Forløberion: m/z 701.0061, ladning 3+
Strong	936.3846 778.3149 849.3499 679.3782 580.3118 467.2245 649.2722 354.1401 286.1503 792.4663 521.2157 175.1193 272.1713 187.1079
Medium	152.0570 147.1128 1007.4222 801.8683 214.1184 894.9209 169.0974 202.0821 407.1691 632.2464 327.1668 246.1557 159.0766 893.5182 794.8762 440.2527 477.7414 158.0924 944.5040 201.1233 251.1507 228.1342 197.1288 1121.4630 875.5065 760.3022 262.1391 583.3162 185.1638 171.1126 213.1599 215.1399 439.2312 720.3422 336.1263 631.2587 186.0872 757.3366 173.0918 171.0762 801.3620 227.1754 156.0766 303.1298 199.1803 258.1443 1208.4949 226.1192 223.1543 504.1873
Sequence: TDHLIVLTSNASAEQN(+0.98)C(+57.02)AR (prob. 85%)
Mods: deamidation on N16 and carbamidomethylation on C17
Elemental formula: C85H141N27O33S
Precursor mass error: +2.8 ppm
Matched intensity: 67%
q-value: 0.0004
From protein: Major sperm protein (CELE_F21H7.5, O45386)
Protein's organism: Caenorhabditis elegans
Assigned peaks:
m/z 158.0924: y1-NH3
m/z 159.0766: internal AS
m/z 175.1193: y1
m/z 185.1638: internal IV-CO
m/z 186.0872: internal NA
m/z 197.1288: internal LT-H2O
m/z 199.1803: internal LI-CO
m/z 202.0821: internal SN
m/z 213.1599: internal IV
m/z 215.1399: internal LT
m/z 223.1543: internal HL-CO
m/z 227.1754: internal LI
m/z 246.1557: y2
m/z 251.1507: internal HL
m/z 303.1298: internal TSN
m/z 336.1263: b3-H2O
m/z 354.1401: b3
m/z 439.2312: a4
m/z 467.2245: b4
m/z 504.1873: y4-NH3
m/z 521.2157: y4
m/z 580.3118: b5
m/z 583.3162: b11++
m/z 632.2464: y5-NH3
m/z 649.2722: y5
m/z 679.3782: b6
m/z 760.3022: y6-H2O
m/z 778.3149: y6
m/z 792.4663: b7
m/z 849.3499: y7
m/z 875.5065: b8-H2O
m/z 893.5182: b8
m/z 936.3846: y8
m/z 1007.4222: y9
m/z 1121.4630: y10
m/z 1208.4949: y11

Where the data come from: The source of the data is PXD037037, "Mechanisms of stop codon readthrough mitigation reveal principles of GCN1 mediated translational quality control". The study's record names Caenorhabditis elegans and Homo sapiens. The study examines how metazoan cells clear proteins made by stop codon readthrough into the 3′UTR, involving the BAG6 chaperone complex and the ribosome collision sensor GCN1. Proteomics covers affinity pull-downs (GFP-Trap interactome and mRNA pull-down of a YFP reporter) from C. elegans and samples from human HEK293 cells. enzyme=trypsin. Instrument: Q Exactive HF; fragmentation: HCD.